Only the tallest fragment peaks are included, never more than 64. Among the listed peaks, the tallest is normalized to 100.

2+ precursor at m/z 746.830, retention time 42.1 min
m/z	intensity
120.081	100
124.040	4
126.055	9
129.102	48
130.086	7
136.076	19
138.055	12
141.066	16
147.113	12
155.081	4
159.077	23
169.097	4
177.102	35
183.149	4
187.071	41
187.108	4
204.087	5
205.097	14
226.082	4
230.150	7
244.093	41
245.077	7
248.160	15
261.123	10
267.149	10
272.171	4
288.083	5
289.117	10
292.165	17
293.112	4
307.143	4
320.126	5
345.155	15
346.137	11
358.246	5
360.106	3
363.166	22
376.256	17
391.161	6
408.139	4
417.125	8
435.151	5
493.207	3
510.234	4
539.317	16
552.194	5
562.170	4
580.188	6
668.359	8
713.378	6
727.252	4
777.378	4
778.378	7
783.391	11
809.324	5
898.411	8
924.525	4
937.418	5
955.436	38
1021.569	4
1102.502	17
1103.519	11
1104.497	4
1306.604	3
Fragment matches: y1 +K 147.113; y2 +T 248.160; y3 +K 376.256; y4 +Y 539.317; y5 +E 668.359; y6 +D 783.391; y7 +D 898.411; y8 +G 955.436; y9 +F 1102.502; y11 +GF 1306.604; b2 +GE 187.071; b3 +G 244.093; b4 +F 391.161; y1-H2O 129.102; y1-NH3 130.086; y2-H2O 230.150; y3-H2O 358.246; y8-H2O 937.418; b3-H2O 226.082; a2 159.077; a4 363.166; int(GF-CO) 177.102; int(GF) 205.097; int(DE) 245.077; int(GDD) 288.083; int(YK) 292.165; int(EY) 293.112; int(FGD) 320.126; int(DDE) 360.106; int(DEY) 408.139; int(GDDE) 417.125; int(FGDD) 435.151; immonium F 120.081; immonium Y 136.076
Sequence: GEGFFGDDEYKTK, very strong
Modified residues: none
Intensity explained: 75%
Bonds covered: 11 of 12
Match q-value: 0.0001
Measured neutral mass: 1491.645 Da
Cleavage: one end was not made by the enzyme
Order not shown by the fragments: G1-E2

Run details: The protease used was trypsin. Acquisition instrument: Q Exactive HF.